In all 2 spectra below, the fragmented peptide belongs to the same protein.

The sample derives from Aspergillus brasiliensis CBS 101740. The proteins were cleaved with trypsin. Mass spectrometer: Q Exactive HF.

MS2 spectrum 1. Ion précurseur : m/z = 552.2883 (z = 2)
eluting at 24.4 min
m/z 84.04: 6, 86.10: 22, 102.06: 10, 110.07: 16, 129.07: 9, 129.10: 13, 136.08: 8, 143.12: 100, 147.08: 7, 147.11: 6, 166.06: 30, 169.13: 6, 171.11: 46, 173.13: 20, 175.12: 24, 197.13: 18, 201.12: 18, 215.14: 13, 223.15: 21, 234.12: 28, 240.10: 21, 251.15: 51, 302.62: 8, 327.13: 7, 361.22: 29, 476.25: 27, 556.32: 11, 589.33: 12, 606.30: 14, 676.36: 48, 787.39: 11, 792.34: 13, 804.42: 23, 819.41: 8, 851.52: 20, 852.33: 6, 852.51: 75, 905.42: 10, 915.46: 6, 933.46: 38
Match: AVEQSLDSVR
Chance of being right: 0.99
Peak assignments:
- 84.04: Imm-E-H2O
- 86.10: Imm-L/I
- 102.06: Imm-E
- 143.12: a2
- 171.11: b2
- 173.13: internal SL-CO
- 175.12: y1
- 201.12: internal SL
- 361.22: y3
- 476.25: y4
- 589.33: y5
- 676.36: y6
- 787.39: y7-NH3
- 804.42: y7
- 915.46: y8-H2O
- 933.46: y8

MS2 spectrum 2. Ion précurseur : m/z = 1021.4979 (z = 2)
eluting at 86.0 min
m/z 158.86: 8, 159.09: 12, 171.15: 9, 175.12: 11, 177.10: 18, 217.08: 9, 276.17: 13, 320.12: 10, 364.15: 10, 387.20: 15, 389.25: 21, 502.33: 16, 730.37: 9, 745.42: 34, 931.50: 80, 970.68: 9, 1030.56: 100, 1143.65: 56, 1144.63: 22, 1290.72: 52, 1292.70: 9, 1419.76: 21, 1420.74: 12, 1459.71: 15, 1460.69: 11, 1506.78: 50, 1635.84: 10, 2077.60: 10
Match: GFDSESEFIVWNEILTR
Chance of being right: 0.99
Peak assignments:
- 159.09: Imm-W
- 175.12: y1
- 177.10: a2
- 217.08: internal SE
- 276.17: y2
- 320.12: b3
- 364.15: internal SEF
- 389.25: y3
- 502.33: y4
- 745.42: y6
- 931.50: y7
- 1030.56: y8
- 1143.65: y9
- 1290.72: y10
- 1419.76: y11
- 1635.84: y13

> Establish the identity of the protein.
Aminopeptidase (ASPBRDRAFT_55767, A0A1L9UHS6).

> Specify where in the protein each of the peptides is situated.
GFDSESEFIVWNEILTR (602-618), AVEQSLDSVR (846-855).

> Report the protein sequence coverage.
Of 881 residues, they cover 27 (3%).